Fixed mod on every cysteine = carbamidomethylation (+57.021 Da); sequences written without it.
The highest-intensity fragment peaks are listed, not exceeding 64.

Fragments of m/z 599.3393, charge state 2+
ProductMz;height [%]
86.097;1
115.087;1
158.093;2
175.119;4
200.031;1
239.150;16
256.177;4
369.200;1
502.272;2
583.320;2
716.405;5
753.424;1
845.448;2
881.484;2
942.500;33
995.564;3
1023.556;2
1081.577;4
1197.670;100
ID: VRPETIGQAAR
P(correct): 0.99
Elemental formula: C50H88N18O16; Theoretical neutral mass: 1196.6626 Da; Bond coverage: 8 of 10; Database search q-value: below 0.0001; Neutral mass: 1196.664 Da
Assignments: 86.097 Imm-L/I, 158.093 y1-NH3, 175.119 y1, 239.150 b2-NH3, 256.177 b2, 502.272 y5, 583.320 b5, 716.405 y7, 753.424 b7, 845.448 y8, 881.484 b8, 942.500 y9, 995.564 a10, 1023.556 b10, 1081.577 y10-NH3, 1197.670 precursor

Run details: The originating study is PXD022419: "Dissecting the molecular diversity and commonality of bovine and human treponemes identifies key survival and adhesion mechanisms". Conditions of this sample: organism: Treponema phagedenis; material: cell pellet. The enzyme used for digestion was trypsin. MS used: Q Exactive.